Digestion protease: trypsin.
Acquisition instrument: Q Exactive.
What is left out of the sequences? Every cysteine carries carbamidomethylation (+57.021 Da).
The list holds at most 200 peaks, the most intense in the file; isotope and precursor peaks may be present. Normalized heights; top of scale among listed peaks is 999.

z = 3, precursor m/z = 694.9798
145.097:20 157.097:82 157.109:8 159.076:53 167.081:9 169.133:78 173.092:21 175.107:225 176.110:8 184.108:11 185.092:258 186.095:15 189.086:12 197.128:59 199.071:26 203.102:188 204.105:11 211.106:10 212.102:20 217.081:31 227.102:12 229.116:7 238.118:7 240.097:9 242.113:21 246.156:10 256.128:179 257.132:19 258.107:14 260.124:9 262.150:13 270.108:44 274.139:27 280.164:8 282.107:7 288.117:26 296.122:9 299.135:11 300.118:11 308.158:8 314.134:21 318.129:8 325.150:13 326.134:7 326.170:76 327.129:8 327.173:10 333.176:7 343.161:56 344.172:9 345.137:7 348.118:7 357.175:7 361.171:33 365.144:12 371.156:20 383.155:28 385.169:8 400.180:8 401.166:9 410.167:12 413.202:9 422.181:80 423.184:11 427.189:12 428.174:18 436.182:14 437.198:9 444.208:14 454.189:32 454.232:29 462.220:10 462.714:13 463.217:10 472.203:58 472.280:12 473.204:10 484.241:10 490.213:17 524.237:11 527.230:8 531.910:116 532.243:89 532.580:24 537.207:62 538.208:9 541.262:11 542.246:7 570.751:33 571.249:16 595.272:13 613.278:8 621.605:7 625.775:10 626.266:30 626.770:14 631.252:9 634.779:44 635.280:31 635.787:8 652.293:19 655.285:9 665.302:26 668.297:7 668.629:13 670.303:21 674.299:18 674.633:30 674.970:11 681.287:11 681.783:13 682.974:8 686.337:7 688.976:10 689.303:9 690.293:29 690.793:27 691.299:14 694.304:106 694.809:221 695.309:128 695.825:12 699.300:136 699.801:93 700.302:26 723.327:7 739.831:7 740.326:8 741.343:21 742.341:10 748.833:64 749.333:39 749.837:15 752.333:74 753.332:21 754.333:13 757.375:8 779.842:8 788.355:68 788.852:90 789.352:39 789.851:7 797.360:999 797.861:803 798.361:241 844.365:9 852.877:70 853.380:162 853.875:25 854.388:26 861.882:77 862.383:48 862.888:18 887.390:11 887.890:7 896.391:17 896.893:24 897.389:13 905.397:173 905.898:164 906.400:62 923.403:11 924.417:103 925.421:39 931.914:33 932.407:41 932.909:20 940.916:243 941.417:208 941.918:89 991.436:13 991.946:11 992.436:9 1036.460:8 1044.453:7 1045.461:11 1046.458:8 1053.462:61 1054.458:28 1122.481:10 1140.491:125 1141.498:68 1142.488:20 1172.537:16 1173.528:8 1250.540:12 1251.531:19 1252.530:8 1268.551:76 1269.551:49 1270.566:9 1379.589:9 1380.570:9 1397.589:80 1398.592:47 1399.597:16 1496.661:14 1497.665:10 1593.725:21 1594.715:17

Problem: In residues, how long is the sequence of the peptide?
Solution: A total of 19 residues.

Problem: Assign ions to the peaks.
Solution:
797.36  y14(2+)
797.86  y14(2+) M+1
185.09  b2-H2O
940.92  y17(2+)
798.36  y14(2+) M+2
175.11  a2
941.42  y17(2+) M+1
203.10  b2
256.13  b3-H2O
905.40  y16(2+)
905.90  y16(2+) M+1
853.38  y7
699.30  y12(2+)
1140.49  y10
924.42  y8
699.80  y12(2+) M+1
788.85  y14-NH3(2+)
941.92  y17(2+) M+2
422.18  y3
1397.59  y12
169.13  int PV-CO
861.88  y15(2+)
326.17  int EPV
1268.55  y11
752.33  y6
852.88  y15-H2O(2+)
788.36  y14-H2O(2+)
1141.50  y10 M+1
748.83  y13(2+)
906.40  y16(2+) M+2
537.21  y4
1053.46  y9
197.13  int PV
472.20  b5-H2O
343.16  b4-H2O
159.08  int AS
1269.55  y11 M+1
862.38  y15(2+) M+1
1398.59  y12 M+1
270.11  int ASE-H2O
634.78  y11(2+)
932.41  y17-H2O(2+) M+1
789.35  y14-NH3(2+) M+1
925.42  y8 M+1
749.33  y13(2+) M+1
931.91  y17-H2O(2+)
361.17  b4
570.75  y10(2+)
217.08  int SE
635.28  y11(2+) M+1
626.27  y11-NH3(2+)
690.29  y12-H2O(2+)
454.23  int PVEQ
1054.46  y9 M+1
274.14  b3
690.79  y12-H2O(2+) M+1
854.39  y7 M+1
700.30  y12(2+) M+2
665.30  y5
288.12  int ASE
199.07  int SE-H2O
896.89  y16-H2O(2+) M+1
1593.73  y14
173.09  int TA
753.33  y6 M+1
670.30  int PVEQSE
314.13  int SEP
242.11  int TAS-H2O
145.10  int TA-CO
932.91  y17-H2O(2+) M+2
1142.49  b11-NH3
1251.53  y11-NH3
257.13  b3-H2O M+1
862.89  y15(2+) M+2
896.39  y16-H2O(2+)
490.21  b5
1594.72  y14 M+1
571.25  y10(2+) M+1
1399.60  y12 M+2
186.10  b2-H2O M+1
749.84  y13(2+) M+2
1496.66  y13
258.11  int EQ
444.21  int VEQS
691.30  y12-H2O(2+) M+2
626.77  y11-NH3(2+) M+1
754.33  y6 M+2
462.71  y8(2+)
262.15  y2
897.39  y16-H2O(2+) M+2
991.44  y18(2+)
427.19  y7(2+)
227.10  int EP
1250.54  y11-H2O
189.09  int TS
204.11  b2 M+1
423.18  y3 M+1
541.26  int PVEQS
991.95  y18(2+) M+1
625.78  y11-H2O(2+)
1497.67  y13 M+1
1122.48  y10-H2O
473.20  b5-H2O M+1
211.11  int VE-H2O
688.98  parent-H2O(3+)
327.17  int EPV M+1
462.22  a5
463.22  y8(2+) M+1
240.10  int EQ-H2O
260.12  int TAS
296.12  int SEP-H2O
538.21  y4 M+1
413.20  int SEPV
1379.59  y12-H2O
1380.57  y12-NH3
1252.53  y11-NH3 M+1
740.33  y13-NH3(2+)
385.17  int ASEP
176.11  a2 M+1
635.79  y11(2+) M+2
157.11  y1-H2O
308.16  int EPV-H2O
327.13  int EQS-H2O
527.23  y9(2+)
357.18  int VEQ
229.12  int VE
345.14  int EQS
789.85  y14-NH3(2+) M+2
739.83  y13-H2O(2+)
686.34  b7
333.18  a4

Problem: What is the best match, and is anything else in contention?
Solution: TTASEPVEQSEATSKDCSR
Confidence: 99%